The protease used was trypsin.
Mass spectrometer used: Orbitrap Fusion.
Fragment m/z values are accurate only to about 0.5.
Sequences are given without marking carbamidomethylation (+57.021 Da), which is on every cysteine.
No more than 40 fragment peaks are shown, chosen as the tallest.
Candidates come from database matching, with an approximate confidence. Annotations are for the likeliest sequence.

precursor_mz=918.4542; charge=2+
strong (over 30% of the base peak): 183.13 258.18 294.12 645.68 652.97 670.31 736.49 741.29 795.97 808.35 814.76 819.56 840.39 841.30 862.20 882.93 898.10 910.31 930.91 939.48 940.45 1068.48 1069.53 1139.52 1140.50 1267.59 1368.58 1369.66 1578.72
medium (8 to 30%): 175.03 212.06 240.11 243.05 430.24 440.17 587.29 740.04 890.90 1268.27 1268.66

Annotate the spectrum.
175.03 [y_1+], 240.11 [b_2-H2O+], 258.18 [b_2+], 440.17 [a_4+], 670.31 [y_5+], 741.29 [y_6+], 840.39 [y_7+], 841.30 [y_7+ iso1], 939.48 [y_8+], 940.45 [y_8+ iso1], 1068.48 [y_9+], 1069.53 [y_9+ iso1], 1139.52 [y_10+], 1140.50 [y_10+ iso1], 1267.59 [y_11+], 1368.58 [y_12+], 1369.66 [y_12+ iso1], 1578.72 [y_14+]

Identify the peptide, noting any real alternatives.
EQPLTQAEVVAFCSTR (99%)

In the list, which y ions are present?
y1, y5, y6, y7, y8, y9, y10, y11, y12 and y14.

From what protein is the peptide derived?
Citramalate synthase (Tery_0286, Q119Q8), residues 62 to 77.

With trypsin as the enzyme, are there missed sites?
No site was missed.